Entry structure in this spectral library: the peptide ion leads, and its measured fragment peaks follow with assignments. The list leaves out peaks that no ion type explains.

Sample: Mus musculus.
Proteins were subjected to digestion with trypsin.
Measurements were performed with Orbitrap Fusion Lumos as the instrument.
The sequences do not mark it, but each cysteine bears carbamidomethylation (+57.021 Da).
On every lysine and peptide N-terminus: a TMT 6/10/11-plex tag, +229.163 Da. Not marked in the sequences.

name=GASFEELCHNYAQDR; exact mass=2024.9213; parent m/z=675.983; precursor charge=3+
n|mass|Int.|Ion
1|120.081|18|imm(F)
2|133.043|21|imm(C(cam))
3|136.076|5|imm(Y)
4|158.093|8|y1-NH3
5|175.119|46|y1
6|230.171|29|tag ion
7|250.119|5|internal NY-CO
8|252.110|13|internal HN
9|259.093|5|internal EE
10|273.120|6|y2-NH3
11|278.114|6|internal NY
12|287.193|6|b1
13|290.147|6|y2
14|298.098|12|internal CH
15|330.235|6|a2
16|349.152|5|internal NYA
17|358.230|13|b2
18|401.179|6|y3-NH3
19|412.141|6|internal CHN
20|417.267|6|a3
21|418.206|6|y3
22|427.251|7|b3-H2O
23|445.262|36|b3
24|452.208|7|y7++
25|489.243|18|y4
26|564.336|22|a4
27|574.321|5|b4-H2O
28|592.331|48|b4
29|652.307|31|y5
30|687.821|6|b10++
31|693.379|23|a5
32|721.374|75|b5
33|749.323|15|y6-NH3
34|766.350|55|y6
35|822.422|28|a6
36|850.417|100|b6
37|886.383|5|y7-NH3
38|903.409|30|y7
39|935.506|9|a7
40|963.501|25|b7
41|1046.414|5|y8-NH3
42|1063.440|21|y8
43|1095.536|10|a8
44|1123.532|12|b8
45|1176.524|6|y9
Confidence: 99%

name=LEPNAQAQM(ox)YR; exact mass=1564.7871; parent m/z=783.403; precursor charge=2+
n|mass|Int.|Ion
1|136.076|9|imm(Y)
2|158.093|10|y1-NH3
3|175.119|19|y1
4|230.171|100|tag ion
5|283.141|10|internal PNA
6|315.260|25|a1
7|321.157|13|y2-NH3
8|338.183|6|y2
9|343.255|34|b1
10|411.200|9|internal PNAQ
11|421.220|5|y3-CH4SO
12|444.303|21|a2
13|472.298|44|b2
14|482.237|6|internal PNAQA
15|549.278|5|y4-CH4SO
16|610.296|3|internal PNAQAQ
17|620.316|4|y5-CH4SO
18|655.399|6|a4
19|683.394|19|b4
20|726.436|4|a5
21|748.377|5|y6-CH4SO
22|751.403|39|precursor-CH4SO++
23|754.432|11|b5
24|819.410|4|y7-CH4SO
25|854.496|7|a6
26|882.490|17|b6
27|953.528|13|b7
28|1030.508|58|y9-CH4SO
29|1053.590|4|a8
30|1081.587|8|b8
31|1159.549|19|y10-CH4SO
Confidence: 99%

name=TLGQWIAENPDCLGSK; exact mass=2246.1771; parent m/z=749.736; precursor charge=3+
n|mass|Int.|Ion
1|133.043|7|imm(C(cam))
2|159.092|49|imm(W)
3|173.092|3|internal AE-CO
4|185.093|6|internal PD-CO
5|185.129|3|internal IA
6|201.087|7|internal AE
7|212.104|4|internal NP
8|213.087|14|internal PD
9|226.083|5|internal EN-H2O
10|230.171|40|tag ion
11|244.093|2|internal EN
12|276.066|3|internal DC
13|303.224|3|a1
14|315.131|3|internal AEN
15|331.219|10|b1
16|373.118|14|internal PDC
17|376.277|31|y1
18|416.308|3|a2
19|444.303|14|b2
20|463.309|21|y2
21|501.325|17|b3
22|520.331|74|y3
23|601.388|17|a4
24|629.383|100|b4
25|633.415|20|y4
26|787.468|23|a5
27|793.445|19|y5
28|815.463|68|b5
29|900.552|5|a6
30|908.473|10|y6
31|928.546|22|b6
32|987.515|4|y7-H2O
33|999.584|10|b7
34|1005.525|20|y7
35|1119.566|3|y8
36|1128.626|8|b8
37|1242.668|5|b9
Confidence: 99%

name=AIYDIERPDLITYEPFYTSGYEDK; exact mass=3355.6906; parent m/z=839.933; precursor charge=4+
n|mass|Int.|Ion
1|120.081|11|imm(F)
2|136.076|100|imm(Y)
3|213.087|6|internal PD
4|217.134|31|internal PF-CO
5|230.170|46|tag ion
6|237.124|8|internal TY-CO
7|245.129|14|internal PF
8|247.109|4|internal TY-H2O
9|265.118|8|internal TY
10|273.213|8|a1
11|293.114|6|internal YE
12|301.208|13|b1
13|376.276|52|y1
14|414.292|10|b2
15|491.303|31|y2
16|545.808|6|b7++
17|602.335|8|y3-H2O
18|620.346|38|y3
19|651.849|40|b9++
20|692.382|20|b4
21|708.391|18|b10++
22|764.933|15|b11++
23|765.435|16|b11++ M+1
24|783.409|12|y4
25|805.465|5|b5
26|806.453|22|b12-H2O++
27|806.952|25|b12-H2O++ M+1
28|815.456|16|b12++
29|815.958|24|b12++ M+1
30|887.984|5|b13-H2O++
31|896.989|17|b13++
32|897.489|21|b13++ M+1
33|927.462|21|y6
34|934.509|4|b6
35|961.509|46|b14++
36|1010.036|9|b15++
37|1028.511|10|y7
38|1073.585|8|b7-NH3
39|1083.565|4|b16++
40|1084.071|7|b16++ M+1
Confidence: 99%

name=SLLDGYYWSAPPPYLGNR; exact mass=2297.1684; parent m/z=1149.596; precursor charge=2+
n|mass|Int.|Ion
1|136.076|32|imm(Y)
2|159.092|20|imm(W)
3|175.119|15|y1
4|195.113|11|internal PP
5|230.171|100|tag ion
6|289.208|31|a1
7|317.203|98|b1
8|346.184|9|y3
9|358.177|13|internal PPY
10|402.293|48|a2
11|412.277|12|b2-H2O
12|430.287|92|b2
13|442.242|8|y4-NH3
14|455.230|11|internal PPPY
15|471.261|14|internal PPYL
16|515.375|19|a3
17|543.372|52|b3
18|568.313|11|internal PPPYL
19|625.340|8|internal PPPYLG
20|658.398|74|b4
21|715.419|18|b5
22|799.412|33|y7-NH3
23|816.432|11|y7
24|850.486|15|a6
25|878.480|16|b6
26|896.465|28|y8-NH3
27|897.465|31|y8-NH3 M+1
28|913.490|35|y8
29|1041.547|20|b7
30|1071.561|14|y10
Confidence: 99%